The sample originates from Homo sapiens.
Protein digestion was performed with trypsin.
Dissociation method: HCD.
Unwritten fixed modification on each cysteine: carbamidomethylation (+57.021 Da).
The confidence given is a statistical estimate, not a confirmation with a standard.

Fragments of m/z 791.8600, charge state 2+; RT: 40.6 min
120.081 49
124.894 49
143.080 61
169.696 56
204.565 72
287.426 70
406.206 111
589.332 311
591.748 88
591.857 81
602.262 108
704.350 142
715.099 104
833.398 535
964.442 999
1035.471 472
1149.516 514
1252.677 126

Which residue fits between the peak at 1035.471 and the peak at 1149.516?
It works out to 114.045, which fits asparagine (N) (residue mass 114.043).

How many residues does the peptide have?
Residues: 15.

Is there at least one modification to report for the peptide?
Yes, it has deamidation on Q12.

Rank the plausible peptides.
{"AASGFNAMEDAQ(deam)TLR": "99%"}

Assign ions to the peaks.
589.33 is y5 | 704.35 is y6 | 833.40 is y7 | 964.44 is y8 | 1035.47 is y9 | 1149.52 is y10 | 143.08 is b2 | 602.26 is b7-NH3 | 120.08 is Imm-F

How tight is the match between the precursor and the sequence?
Theoretical m/z = 791.8619, thus error = -2.4 ppm.